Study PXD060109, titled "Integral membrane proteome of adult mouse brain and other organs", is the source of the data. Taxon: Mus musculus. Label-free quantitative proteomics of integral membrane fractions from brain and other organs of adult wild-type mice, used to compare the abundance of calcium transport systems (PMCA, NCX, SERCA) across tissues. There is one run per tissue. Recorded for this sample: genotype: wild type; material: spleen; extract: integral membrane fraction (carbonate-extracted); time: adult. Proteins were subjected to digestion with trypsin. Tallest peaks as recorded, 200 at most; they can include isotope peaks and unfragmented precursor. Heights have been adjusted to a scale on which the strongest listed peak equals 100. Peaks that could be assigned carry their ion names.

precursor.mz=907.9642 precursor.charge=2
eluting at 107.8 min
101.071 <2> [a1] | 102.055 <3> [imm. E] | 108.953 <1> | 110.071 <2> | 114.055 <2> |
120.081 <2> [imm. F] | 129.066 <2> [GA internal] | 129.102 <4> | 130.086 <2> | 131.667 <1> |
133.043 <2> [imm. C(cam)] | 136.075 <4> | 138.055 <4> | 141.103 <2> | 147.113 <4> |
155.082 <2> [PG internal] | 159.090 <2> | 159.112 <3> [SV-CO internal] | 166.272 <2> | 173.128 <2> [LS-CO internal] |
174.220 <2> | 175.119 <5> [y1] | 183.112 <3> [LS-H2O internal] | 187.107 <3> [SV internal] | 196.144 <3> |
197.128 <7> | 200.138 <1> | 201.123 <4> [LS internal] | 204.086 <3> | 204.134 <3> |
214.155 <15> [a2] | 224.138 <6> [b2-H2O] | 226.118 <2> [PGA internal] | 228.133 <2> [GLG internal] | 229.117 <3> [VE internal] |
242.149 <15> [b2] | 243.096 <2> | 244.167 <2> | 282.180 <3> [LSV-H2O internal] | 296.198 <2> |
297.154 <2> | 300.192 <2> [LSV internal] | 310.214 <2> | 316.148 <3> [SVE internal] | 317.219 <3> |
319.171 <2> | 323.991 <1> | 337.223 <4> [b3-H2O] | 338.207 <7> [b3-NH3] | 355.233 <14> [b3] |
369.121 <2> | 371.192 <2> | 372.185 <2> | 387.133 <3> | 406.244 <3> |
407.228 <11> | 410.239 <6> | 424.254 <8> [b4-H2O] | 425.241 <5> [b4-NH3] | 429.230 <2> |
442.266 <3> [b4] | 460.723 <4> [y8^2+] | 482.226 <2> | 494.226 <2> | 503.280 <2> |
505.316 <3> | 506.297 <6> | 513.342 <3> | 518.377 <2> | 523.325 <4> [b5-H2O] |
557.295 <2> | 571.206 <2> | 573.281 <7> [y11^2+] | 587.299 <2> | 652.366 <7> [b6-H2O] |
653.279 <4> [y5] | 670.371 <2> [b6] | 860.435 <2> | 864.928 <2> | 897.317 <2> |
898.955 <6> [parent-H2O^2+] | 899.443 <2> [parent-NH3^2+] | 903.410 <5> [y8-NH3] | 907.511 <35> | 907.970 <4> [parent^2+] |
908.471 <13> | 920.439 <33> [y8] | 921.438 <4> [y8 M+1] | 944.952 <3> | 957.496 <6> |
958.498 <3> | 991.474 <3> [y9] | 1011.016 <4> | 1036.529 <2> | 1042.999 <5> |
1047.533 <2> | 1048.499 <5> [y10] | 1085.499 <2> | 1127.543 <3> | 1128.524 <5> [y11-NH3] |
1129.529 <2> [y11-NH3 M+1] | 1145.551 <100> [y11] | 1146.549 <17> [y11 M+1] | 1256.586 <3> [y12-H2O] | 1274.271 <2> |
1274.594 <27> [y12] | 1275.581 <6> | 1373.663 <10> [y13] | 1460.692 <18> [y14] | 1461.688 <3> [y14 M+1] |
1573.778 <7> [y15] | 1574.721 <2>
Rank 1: QLLSVEPGAPGLGNC(cam)FR (confidence 99%)
Elemental formula: C79H127N23O24S | Mass error: -0.4 ppm | Share of listed intensity explained: 65% | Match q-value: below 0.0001 | Protein match: Beta-1,4 N-acetylgalactosaminyltransferase 1 (B4galnt1, Q09200) | Residues: 398-414 | Taxon: Mus musculus | Neutral mass: 1813.914 Da | Order not shown by the fragments: Q1-L2, P10-L12, G13-F16